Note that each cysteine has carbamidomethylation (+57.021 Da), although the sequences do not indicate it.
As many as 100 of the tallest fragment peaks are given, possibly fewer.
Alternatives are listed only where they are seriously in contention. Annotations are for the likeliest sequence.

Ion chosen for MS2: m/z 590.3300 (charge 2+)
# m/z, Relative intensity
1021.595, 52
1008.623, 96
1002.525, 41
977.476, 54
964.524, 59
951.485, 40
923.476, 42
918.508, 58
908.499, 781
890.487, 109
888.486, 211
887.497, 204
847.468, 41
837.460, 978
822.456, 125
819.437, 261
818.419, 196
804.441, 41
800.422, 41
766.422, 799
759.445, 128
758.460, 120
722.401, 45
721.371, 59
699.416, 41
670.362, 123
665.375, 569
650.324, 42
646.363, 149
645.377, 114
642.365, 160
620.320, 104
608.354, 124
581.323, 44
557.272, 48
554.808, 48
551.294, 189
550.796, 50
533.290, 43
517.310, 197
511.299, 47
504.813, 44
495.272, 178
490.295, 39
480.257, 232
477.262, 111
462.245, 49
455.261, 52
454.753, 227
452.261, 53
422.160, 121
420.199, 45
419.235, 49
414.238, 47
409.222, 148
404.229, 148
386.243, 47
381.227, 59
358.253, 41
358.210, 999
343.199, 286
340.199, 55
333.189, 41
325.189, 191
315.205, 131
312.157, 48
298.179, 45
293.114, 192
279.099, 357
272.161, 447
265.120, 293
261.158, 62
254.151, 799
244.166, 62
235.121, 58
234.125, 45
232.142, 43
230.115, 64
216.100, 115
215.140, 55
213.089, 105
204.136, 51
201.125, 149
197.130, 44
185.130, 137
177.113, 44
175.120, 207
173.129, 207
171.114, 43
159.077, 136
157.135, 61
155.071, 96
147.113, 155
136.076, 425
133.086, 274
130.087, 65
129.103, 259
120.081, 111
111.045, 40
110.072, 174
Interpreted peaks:
  147.113 y(1)
  204.136 y(2)
  261.158 y(3)
  358.210 y(4)
  495.272 y(5)
  608.354 y(6)
  665.375 y(7)
  333.189 y(7)++
  766.422 y(8)
  837.460 y(9)
  419.235 y(9)++
  908.499 y(10)
  454.753 y(10)++
  1021.595 y(11)
  511.299 y(11)++
  554.808 y(12)++
  159.077 b(2)
  272.161 b(3)
  343.199 b(4)
  414.238 b(5)
  822.456 b(9)
  129.103 y(1)-H2O
  130.087 y(1)-NH3
  340.199 y(4)-H2O
  890.487 y(10)-H2O
  254.151 b(3)-H2O
  325.189 b(4)-H2O
  804.441 b(9)-H2O
  244.166 a(3)
  315.205 a(4)
  386.243 a(5)
  581.323 p-H2O++
  157.135 internal-LA-CO
  171.114 internal-GL
  173.129 internal-SL-CO
  185.130 internal-LA
  201.125 internal-SL
  230.115 internal-ATG
  235.121 internal-HP
  409.222 internal-TGLH
  110.072 H immonium
Best match: ASLAATGLHPGGK, 99%
Calculated mass: 1178.6408 Da
Precursor mass error: +4.0 ppm
Bond coverage: 12 of 12
Source protein: Pumilio homolog 3 (PUM3, Q15397)
Location: 530-542
Organism: Homo sapiens
Measured neutral mass: 1178.645 Da
Residues whose order the peaks leave open: none

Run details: The sample analysed here came from Homo sapiens. Fragmentation = HCD.